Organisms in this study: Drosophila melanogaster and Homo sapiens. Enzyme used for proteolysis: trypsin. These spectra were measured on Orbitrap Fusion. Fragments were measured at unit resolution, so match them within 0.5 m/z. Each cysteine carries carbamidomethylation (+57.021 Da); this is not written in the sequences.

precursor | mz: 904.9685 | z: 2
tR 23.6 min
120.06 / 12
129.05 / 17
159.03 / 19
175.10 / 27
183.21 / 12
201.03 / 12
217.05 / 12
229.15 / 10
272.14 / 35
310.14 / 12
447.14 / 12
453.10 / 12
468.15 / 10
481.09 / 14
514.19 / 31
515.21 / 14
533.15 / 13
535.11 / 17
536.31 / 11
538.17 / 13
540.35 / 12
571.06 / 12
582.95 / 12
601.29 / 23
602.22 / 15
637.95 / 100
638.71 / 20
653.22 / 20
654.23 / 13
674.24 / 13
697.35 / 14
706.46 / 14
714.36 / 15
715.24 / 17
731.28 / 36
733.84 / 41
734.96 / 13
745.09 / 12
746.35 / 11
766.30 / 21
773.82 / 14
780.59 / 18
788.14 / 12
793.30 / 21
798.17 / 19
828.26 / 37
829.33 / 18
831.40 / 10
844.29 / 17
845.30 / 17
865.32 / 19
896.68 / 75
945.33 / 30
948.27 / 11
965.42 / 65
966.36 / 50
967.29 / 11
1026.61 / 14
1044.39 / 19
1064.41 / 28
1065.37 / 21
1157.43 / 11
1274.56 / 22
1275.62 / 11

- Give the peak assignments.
  y1	175.10
y4	514.19
y5	601.29
y6	714.36
y7	828.26
y8	965.42
y9	1064.41
y11	1274.56
y11^2	637.95
y14^2	788.14
y15^2	831.40
b5	535.11
b7	745.09
b8	844.29
b2-H2O	217.05
prec-NH3^2	896.68
y4 isotope	515.21
y7 isotope	829.33
y8 isotope	966.36
y9 isotope	1065.37
y11 isotope	1275.62

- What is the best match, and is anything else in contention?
  FSANDPIVHNLSPLER
Est. probability: 99%

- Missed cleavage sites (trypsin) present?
  Count: 0.

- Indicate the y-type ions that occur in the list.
  y1, y4, y5, y6, y7, y8, y9, y11, y14 and y15.

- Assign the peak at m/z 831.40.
  Ion: y15^2. m/z: 831.40. Corresponds to the last 15 residues (SANDPIVHNLSPLER), charge 2+.

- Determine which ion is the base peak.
  The peak at m/z 637.95 comes from y11^2, that is, the last 11 residues (PIVHNLSPLER), charge 2+.